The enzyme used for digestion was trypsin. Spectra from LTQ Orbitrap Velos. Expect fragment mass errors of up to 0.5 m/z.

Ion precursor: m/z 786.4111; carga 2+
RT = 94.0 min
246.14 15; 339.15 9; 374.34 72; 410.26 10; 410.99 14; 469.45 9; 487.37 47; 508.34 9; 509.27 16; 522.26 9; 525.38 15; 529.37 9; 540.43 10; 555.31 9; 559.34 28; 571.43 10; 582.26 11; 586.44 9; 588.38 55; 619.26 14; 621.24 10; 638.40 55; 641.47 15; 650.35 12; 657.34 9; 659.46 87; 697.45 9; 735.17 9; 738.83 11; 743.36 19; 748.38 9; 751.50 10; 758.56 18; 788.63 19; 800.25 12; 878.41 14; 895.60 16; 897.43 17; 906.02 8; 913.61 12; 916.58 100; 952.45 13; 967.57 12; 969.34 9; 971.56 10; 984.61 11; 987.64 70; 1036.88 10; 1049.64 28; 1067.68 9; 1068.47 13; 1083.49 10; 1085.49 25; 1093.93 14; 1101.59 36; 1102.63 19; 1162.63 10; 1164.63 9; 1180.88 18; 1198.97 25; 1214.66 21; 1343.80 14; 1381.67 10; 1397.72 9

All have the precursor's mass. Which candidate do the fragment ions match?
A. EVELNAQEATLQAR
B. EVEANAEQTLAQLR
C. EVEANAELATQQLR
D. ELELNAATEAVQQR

Answer: A
b and y ions matched to peaks: 16 for A, 6 for B, 4 for C and 3 for D.

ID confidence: 99%
Fragment assignments:
246.14 → y2+
374.34 → y3+
469.45 → y4-H2O+
487.37 → y4+
571.43 → y5-NH3+
588.38 → y5+
638.40 → b6-H2O+
641.47 → y6-H2O+
659.46 → y6+
788.63 → y7+
895.60 → b8-H2O+
913.61 → b8+
916.58 → y8+
967.57 → b9-NH3+
984.61 → b9+
987.64 → y9+
1067.68 → b10-H2O+
1068.47 → b10-NH3+
1085.49 → b10+
1101.59 → y10+
1102.63 → y10+ iso1
1214.66 → y11+
1343.80 → y12+
1397.72 → b13+